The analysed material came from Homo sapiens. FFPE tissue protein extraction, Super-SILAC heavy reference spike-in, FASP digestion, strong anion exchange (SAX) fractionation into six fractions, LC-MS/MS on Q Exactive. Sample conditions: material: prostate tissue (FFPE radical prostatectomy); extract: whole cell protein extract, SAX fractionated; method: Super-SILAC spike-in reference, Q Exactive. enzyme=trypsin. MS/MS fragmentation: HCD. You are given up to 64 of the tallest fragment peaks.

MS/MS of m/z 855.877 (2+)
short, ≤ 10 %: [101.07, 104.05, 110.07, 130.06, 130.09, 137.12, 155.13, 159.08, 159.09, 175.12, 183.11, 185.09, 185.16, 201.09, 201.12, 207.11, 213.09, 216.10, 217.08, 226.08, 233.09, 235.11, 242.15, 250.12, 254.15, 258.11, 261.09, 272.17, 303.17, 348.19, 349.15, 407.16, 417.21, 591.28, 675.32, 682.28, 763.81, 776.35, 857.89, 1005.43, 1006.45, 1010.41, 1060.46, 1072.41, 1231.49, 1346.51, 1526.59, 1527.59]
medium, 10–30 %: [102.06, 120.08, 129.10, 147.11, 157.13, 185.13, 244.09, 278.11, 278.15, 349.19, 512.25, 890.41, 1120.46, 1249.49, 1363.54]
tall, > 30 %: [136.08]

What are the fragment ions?
147.11 is y1 | 278.15 is y2 | 349.19 is y3 | 512.25 is y4 | 675.32 is y5 | 890.41 is y7 | 1005.43 is y8 | 1120.46 is y9 | 1249.49 is y10 | 1363.54 is y11 | 682.28 is y11^2 | 763.81 is y12^2 | 185.13 is b2 | 348.19 is b3 | 591.28 is b5 | 129.10 is y1-H2O | 130.09 is y1-NH3 | 1231.49 is y10-H2O | 1346.51 is y11-NH3 | 157.13 is a2 | 207.11 is internal-AY-CO | 216.10 is internal-NT | 226.08 is internal-NE-H2O | 235.11 is internal-AY | 244.09 is internal-NE | 250.12 is internal-YN-CO | 278.11 is internal-YN | 349.15 is internal-AYN | 407.16 is internal-YNE | 102.06 is immonium E | 104.05 is immonium M | 136.08 is immonium Y

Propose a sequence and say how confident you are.
LAYNEN[+0.9840]DNTYYAMK
Chance of being right: 99%
Lower-ranked matches: none

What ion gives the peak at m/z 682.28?
m/z 682.28, ion y11^2, the last 11 residues (NENDNTYYAMK), charge 2+.

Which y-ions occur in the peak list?
y1, y2, y3, y4, y5, y7, y8, y9, y10, y11 and y12.

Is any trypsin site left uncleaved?
Count: 0.

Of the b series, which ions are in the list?
b2, b3 and b5.